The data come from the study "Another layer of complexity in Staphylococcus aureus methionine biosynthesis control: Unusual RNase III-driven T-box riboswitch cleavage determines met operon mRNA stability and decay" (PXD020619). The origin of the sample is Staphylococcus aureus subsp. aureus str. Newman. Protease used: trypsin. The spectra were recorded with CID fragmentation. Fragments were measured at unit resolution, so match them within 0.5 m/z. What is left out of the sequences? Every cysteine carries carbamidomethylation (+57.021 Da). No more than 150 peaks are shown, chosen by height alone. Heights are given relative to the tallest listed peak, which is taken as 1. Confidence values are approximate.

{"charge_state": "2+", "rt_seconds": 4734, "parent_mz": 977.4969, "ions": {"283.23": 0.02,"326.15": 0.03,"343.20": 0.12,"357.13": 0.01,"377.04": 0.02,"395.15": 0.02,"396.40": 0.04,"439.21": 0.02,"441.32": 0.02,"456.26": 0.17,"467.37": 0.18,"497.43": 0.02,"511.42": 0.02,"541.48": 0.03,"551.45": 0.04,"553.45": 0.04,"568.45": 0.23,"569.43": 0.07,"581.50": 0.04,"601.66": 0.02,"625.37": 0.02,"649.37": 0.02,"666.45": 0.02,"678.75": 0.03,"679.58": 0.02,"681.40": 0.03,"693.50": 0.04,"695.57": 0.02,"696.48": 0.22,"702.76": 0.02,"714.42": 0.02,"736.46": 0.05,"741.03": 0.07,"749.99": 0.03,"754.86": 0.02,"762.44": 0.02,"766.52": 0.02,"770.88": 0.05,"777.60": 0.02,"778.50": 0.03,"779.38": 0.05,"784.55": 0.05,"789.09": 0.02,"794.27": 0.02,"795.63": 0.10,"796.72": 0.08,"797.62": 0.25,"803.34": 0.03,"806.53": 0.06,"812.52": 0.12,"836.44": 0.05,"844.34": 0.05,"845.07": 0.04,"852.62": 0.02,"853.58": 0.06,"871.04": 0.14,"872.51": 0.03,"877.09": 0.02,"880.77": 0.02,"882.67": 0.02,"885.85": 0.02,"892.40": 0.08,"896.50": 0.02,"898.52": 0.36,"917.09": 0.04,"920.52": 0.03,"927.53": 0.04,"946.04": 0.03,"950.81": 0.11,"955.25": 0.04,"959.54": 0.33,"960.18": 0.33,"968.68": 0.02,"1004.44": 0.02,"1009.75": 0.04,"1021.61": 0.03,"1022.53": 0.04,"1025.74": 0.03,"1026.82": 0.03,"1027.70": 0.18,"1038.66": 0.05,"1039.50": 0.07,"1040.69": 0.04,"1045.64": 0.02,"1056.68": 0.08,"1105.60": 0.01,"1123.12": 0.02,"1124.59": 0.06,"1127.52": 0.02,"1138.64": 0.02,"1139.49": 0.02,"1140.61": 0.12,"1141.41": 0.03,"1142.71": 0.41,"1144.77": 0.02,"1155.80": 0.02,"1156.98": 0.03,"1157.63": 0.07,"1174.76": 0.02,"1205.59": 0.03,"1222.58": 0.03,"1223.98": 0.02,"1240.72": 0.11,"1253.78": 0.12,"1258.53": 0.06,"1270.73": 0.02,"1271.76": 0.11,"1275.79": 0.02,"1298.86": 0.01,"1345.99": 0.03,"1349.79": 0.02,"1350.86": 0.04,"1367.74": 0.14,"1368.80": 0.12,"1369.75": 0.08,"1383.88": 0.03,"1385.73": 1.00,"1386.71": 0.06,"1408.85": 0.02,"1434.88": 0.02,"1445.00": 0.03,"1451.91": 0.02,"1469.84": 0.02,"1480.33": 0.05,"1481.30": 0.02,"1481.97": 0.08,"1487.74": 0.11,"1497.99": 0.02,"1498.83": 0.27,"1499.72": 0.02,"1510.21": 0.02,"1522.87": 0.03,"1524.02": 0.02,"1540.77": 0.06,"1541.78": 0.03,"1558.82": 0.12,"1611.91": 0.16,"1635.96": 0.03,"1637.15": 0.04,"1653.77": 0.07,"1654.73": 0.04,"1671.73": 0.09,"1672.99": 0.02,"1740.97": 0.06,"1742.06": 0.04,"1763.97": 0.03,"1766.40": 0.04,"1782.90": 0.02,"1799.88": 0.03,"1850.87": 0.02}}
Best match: NVEILNEDETTQTALQK[Label:13C(6)15N(2)] (99%)
Modified residues: a heavy SILAC label on K17; Molecular formula: C75[13C]6H136N20[15N]2O33; Monoisotopic mass: 1952.9782 Da; Mass error: +0.5 ppm; Bond coverage: 16 of 16; Observed mass: 1952.979 Da
Matched peaks:
283.23  y2
326.15  b3-NH3
343.20  b3
396.40  y3
456.26  b4
467.37  y4
541.48  a5
568.45  y5
569.43  b5
693.50  y12^2
696.48  y6
749.99  y13^2
784.55  a7
797.62  y7
806.53  y14^2
812.52  b7
871.04  y15^2
898.52  y8
920.52  y16^2
927.53  b8
1027.70  y9
1039.50  b9-NH3
1040.69  b9-NH3+i
1056.68  b9
1124.59  y10-H2O
1140.61  b10-NH3
1141.41  b10-NH3+i
1142.71  y10
1157.63  b10
1240.72  b11-H2O
1253.78  y11-H2O
1271.76  y11
1367.74  y12-H2O
1368.80  y12-H2O+i
1385.73  y12
1386.71  b12
1487.74  b13
1498.83  y13
1499.72  y13+i
1540.77  b14-H2O
1558.82  b14
1611.91  y14
1653.77  b15-H2O
1654.73  b15-H2O+i
1740.97  y15
1742.06  y15+i
1782.90  b16-NH3
1799.88  b16